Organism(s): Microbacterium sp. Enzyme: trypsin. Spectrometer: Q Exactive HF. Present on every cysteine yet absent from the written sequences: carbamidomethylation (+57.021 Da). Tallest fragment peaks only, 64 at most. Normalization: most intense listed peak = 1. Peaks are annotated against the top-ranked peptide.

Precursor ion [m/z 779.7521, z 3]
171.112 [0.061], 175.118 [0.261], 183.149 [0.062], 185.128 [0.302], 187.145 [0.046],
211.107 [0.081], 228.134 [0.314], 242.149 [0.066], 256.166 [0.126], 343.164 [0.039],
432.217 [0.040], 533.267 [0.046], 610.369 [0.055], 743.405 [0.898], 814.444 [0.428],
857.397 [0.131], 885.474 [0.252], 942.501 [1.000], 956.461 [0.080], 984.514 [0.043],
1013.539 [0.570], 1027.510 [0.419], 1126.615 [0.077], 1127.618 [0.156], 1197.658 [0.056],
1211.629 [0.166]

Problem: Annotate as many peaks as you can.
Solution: int. VA at 171.112 | y1 at 175.118 | int. AL at 185.128 | b2-NH3 at 211.107 | b2 at 228.134 | int. QL at 242.149 | int. ALA at 256.166 | b3 at 343.164 | y4 at 432.217 | y5 at 533.267 | y7 at 743.405 | y8 at 814.444 | b8 at 857.397 | y9 at 885.474 | y10 at 942.501 | b9 at 956.461 | y11 at 1013.539 | b10 at 1027.510 | y12 at 1126.615 | y13 at 1197.658 | b12 at 1211.629

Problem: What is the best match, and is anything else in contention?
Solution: {"VQDEGSQLVALALAGAAPITAGER": "secure, 99%"}

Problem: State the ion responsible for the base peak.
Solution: Peak at m/z 942.501, assigned y10: the last 10 residues (GAAPITAGER), charge 1+.